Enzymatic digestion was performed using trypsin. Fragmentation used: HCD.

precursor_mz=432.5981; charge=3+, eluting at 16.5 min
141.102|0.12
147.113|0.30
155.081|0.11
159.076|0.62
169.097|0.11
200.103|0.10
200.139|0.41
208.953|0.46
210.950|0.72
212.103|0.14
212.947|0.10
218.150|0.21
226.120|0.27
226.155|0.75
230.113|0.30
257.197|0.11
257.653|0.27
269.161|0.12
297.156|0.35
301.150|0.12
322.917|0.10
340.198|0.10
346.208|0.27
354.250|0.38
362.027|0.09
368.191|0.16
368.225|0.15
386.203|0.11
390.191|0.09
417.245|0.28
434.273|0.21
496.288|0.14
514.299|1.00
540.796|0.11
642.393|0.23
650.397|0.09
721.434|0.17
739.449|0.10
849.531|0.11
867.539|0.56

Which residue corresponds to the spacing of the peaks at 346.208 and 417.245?
Observed 71.037, residue mass 71.037, matched to alanine (A).

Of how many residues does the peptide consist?
The peptide has 14 residues.

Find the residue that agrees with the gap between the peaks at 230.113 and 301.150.
The gap amounts to 71.037; the matching residue is alanine (A) at residue mass 71.037.

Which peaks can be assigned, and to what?
y1 +K	147.113
y2 +A	218.150
y4 +GA	346.208
y5 +A	417.245
y6 +P	514.299
y6(2+)	257.653
y7 +K	642.393
y9 +PK	867.539
y9(2+)	434.273
b2 +TG	159.076
b3 +A	230.113
b4 +A	301.150
y2-18	200.139
b3-18	212.103
internal PA-28	141.102
internal PA	169.097
internal GAA	200.103
internal PAG	226.120
internal KP	226.155
internal KK	257.197
internal PAGA	297.156
internal KPK	354.250
internal PAGAA	368.191

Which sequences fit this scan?
TGAAKPKKPAGAAK, probability 99%

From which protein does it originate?
H1.2 linker histone, cluster member (H1-2, A0A9L0RHQ8), residues 123 to 136.

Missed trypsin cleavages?
missed=1; after K7.